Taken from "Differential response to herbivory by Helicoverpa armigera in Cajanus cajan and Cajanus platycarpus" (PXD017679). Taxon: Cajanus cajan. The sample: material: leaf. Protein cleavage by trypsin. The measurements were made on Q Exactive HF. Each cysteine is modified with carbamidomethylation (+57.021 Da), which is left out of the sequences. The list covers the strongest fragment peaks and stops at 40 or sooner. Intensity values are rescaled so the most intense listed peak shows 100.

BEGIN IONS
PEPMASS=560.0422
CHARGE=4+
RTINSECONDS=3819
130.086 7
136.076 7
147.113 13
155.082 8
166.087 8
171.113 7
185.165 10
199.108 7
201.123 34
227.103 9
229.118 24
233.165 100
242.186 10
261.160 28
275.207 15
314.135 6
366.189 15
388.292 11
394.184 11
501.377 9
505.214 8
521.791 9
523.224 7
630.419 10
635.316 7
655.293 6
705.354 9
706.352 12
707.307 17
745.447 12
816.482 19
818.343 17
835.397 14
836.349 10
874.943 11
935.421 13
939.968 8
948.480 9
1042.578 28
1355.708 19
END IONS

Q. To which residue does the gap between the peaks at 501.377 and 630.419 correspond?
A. Gap of 129.042 observed, consistent with residue mass 129.043 for glutamate (E).

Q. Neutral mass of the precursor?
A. The neutral mass is 2236.140 Da, from (m/z − 1.00728) × 4.

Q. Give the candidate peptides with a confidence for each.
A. {"FIVEAANHPTDPEADEILKK": "secure"}

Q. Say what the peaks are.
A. 147.113 = y1; 275.207 = y2; 388.292 = y3; 501.377 = y4; 630.419 = y5; 745.447 = y6; 816.482 = y7; 1042.578 = y9; 521.791 = y9 2+; 1355.708 = y12; 874.943 = y16 2+; 261.160 = b2; 130.086 = y1-NH3; 233.165 = a2; 171.113 = internal-PT-CO; 199.108 = internal-PT; 201.123 = internal-VE-CO; 227.103 = internal-PE; 229.118 = internal-VE; 242.186 = internal-LK; 314.135 = internal-PTD; 394.184 = internal-AANH; 655.293 = internal-PEADEI